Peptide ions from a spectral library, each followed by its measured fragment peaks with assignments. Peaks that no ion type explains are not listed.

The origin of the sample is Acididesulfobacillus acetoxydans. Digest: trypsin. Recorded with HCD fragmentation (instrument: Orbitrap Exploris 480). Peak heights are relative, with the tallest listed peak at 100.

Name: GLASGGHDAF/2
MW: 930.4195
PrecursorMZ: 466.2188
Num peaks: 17
110.072 11 imm H
120.081 9 imm F
143.119 100 a2
159.078 5 internal AS
166.087 5 y1
171.114 48 b2
242.151 10 b3
252.110 4 internal GGH
253.093 5 internal HD
345.648 3 y7 2+
367.138 8 internal GGHD
489.209 7 y4
603.255 16 y6
672.276 6 y7-H2O
690.288 32 y7
743.310 11 y8-H2O
761.325 36 y8
Confidence: 99%